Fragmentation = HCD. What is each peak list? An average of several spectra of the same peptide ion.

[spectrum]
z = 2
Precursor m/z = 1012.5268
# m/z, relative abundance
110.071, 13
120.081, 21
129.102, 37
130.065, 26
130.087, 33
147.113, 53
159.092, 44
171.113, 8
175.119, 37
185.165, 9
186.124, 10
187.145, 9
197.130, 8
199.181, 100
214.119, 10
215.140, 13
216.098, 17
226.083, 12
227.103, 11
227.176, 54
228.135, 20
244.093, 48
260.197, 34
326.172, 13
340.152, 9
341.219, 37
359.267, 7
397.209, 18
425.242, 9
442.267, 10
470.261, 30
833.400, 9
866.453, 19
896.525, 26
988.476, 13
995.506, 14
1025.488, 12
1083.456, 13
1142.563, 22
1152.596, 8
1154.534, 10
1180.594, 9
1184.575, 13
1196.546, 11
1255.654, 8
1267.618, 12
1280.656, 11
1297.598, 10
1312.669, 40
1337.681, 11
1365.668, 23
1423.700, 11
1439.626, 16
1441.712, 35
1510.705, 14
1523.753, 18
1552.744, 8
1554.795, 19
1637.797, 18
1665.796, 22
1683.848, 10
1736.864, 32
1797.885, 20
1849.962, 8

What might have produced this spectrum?
IINELEGIFEGAGWNVIK + a sodium ion in place of a proton (+21.982 Da) (site open), high, 99%

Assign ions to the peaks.
y1 = 147.113 | y2 = 260.197 | y3 = 359.267 | y10 = 1142.563 | y11 = 1255.654 | y12 = 1312.669 | y13 = 1441.712 | y14 = 1554.795 | y15 = 1683.848 | y16 = 1797.885 | b2 = 227.176 | b3 = 341.219 | b4 = 470.261 | b10 = 1180.594 | b13 = 1365.668 | b15 = 1665.796 | y1-H2O = 129.102 | y1-NH3 = 130.087 | y13-H2O = 1423.700 | a2 = 199.181 | a4 = 442.267 | a10 = 1152.596 | a13 = 1337.681 | a15 = 1637.797 | internal GI = 171.113 | internal NV-CO = 186.124 | internal NV = 214.119 | internal NE-CO = 216.098 | internal NE-H2O = 226.083 | internal IN = 228.135 | internal NE = 244.093 | immonium F = 120.081 | immonium W = 159.092

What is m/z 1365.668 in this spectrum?
mz=1365.668; ion=b13; description=the first 13 residues (IINELEGIFEGAG), charge 1+

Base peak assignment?
mz=199.181; ion=a2; description=the first 2 residues (II), charge 1+, minus CO